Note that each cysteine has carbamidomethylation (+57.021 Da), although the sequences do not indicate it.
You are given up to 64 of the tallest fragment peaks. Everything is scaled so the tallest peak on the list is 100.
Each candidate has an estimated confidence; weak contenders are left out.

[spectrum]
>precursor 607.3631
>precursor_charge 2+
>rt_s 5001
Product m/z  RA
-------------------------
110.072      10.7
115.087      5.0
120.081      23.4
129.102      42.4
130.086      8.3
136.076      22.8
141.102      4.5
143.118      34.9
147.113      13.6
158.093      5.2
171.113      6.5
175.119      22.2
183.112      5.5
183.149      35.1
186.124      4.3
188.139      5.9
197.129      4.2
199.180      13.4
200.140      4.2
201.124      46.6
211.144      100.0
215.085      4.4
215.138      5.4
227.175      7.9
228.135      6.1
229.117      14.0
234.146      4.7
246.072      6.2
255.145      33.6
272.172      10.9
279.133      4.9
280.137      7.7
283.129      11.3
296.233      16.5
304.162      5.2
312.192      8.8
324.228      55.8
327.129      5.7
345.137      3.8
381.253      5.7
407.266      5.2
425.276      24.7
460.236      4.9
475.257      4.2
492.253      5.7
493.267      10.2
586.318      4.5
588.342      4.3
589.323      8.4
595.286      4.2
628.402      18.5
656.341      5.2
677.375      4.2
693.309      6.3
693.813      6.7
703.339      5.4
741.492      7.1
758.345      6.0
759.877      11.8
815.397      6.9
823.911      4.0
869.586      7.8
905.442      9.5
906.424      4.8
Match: no confident match
Precursor neutral mass: 1212.712 Da

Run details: Species sampled: Tenebrio molitor. Sample conditions: material: ovary; time: 1 days post-eclosion. The proteins had been digested by trypsin. Instrument used: Q Exactive HF. Fragmentation used: HCD.